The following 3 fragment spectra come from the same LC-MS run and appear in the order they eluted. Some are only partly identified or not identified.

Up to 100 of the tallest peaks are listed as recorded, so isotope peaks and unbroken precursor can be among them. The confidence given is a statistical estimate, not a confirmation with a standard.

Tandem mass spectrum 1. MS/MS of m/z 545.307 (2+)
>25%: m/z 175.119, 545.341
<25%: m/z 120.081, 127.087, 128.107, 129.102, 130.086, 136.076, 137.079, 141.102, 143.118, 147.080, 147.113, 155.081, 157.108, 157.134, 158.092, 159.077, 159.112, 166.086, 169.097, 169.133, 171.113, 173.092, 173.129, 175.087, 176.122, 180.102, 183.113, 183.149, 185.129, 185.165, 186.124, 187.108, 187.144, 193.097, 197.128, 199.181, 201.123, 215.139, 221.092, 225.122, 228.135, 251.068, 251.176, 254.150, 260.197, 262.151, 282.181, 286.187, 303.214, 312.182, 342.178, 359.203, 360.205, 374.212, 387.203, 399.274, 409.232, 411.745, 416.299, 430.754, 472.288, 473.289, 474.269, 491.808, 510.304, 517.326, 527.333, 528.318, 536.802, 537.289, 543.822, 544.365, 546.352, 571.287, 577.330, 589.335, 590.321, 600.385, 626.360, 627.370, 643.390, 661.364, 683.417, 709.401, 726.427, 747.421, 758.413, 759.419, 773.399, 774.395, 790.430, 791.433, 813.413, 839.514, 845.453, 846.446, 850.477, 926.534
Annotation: -
Possible peptides: no peptide assigned

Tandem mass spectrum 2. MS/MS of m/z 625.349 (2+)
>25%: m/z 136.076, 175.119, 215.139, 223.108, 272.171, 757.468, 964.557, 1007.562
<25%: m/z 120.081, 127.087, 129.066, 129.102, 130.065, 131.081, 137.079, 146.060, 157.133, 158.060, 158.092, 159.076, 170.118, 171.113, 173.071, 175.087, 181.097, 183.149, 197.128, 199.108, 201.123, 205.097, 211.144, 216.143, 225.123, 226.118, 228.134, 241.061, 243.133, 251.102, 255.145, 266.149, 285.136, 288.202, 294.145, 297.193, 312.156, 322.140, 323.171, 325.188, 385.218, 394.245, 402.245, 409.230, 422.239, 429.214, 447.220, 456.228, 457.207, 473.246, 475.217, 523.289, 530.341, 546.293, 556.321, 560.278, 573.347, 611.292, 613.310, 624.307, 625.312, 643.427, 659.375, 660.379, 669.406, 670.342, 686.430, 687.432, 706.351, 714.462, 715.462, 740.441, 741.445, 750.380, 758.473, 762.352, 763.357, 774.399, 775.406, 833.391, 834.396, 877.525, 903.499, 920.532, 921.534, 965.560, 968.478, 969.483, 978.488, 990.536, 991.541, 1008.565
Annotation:
- Imm-Y, 136.076
- Imm-Y iso1, 137.079
- y1-NH3, 158.092
- y1, 175.119
- IS internal, 201.123
- a2, 215.139
- a2 iso1, 216.143
- SY-CO internal, 223.108
- b2-H2O, 225.123
- NI internal, 228.134
- b2, 243.133
- SY internal, 251.102
- y2, 288.202
- b3-H2O, 312.156
- SYA internal, 322.140
- y3-NH3, 385.218
- y3, 402.245
- b4-H2O, 475.217
- y4-NH3, 556.321
- y4, 573.347
- y5-NH3, 669.406
- y5, 686.430
- y5 iso1, 687.432
- y6-NH3, 740.441
- y6-NH3 iso1, 741.445
- y6, 757.468
- y6 iso1, 758.473
- y7-NH3, 903.499
- y7, 920.532
- y7 iso1, 921.534
- y8-NH3, 990.536
- y8-NH3 iso1, 991.541
- y8, 1007.562
- y8 iso1, 1008.565
Possible peptides:
1. EISYAIK(+43.01)NIR (confidence 90%)
Intensity explained: 49%; Protein match: dynamin GTPase (PTSG_06130, F2UC13); Stretches of unproven order: E1-I2

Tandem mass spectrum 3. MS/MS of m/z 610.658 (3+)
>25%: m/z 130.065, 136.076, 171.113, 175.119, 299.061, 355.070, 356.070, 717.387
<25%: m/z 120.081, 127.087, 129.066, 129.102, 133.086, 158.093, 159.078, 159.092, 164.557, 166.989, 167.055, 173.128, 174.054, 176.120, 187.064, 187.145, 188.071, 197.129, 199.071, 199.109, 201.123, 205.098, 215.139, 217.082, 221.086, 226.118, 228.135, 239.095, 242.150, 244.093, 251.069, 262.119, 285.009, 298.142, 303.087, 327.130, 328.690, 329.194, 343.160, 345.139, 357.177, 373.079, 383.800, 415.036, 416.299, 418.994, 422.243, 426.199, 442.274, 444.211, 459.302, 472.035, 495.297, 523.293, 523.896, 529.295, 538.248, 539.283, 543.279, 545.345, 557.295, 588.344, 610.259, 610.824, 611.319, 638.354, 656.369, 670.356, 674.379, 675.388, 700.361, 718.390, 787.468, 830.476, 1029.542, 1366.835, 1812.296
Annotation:
- y1-NH3, 158.093
- b2, 171.113
- y1, 175.119
- y1 iso1, 176.120
- b3, 242.150
- GAD internal, 244.093
- QDT-H2O internal, 327.130
- y2-NH3, 329.194
- VQD internal, 343.160
- QDT internal, 345.139
- b4, 357.177
- y3-NH3, 442.274
- VQDT internal, 444.211
- y3, 459.302
- a6, 529.295
- b6-H2O, 539.283
- EELK(+43.01) internal, 543.279
- b6, 557.295
- y4, 588.344
- b7-H2O, 638.354
- b7, 656.369
- y5-NH3, 700.361
- y5, 717.387
- y5 iso1, 718.390
- y6, 830.476
Possible peptides:
1. IGADTVVQDTIEELK(+43.01)R (confidence 90%)
Intensity explained: 30%; Protein match: Adenylate kinase 7 (PTSG_11784, F2TZ03); Stretches of unproven order: I1-G2, T5-V6, Q8-T10, L14-K15

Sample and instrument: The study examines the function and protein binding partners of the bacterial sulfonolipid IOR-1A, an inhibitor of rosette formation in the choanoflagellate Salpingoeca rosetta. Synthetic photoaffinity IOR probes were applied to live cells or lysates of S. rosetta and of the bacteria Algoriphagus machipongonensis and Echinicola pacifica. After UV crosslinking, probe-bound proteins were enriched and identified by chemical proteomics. For digestion, trypsin was used.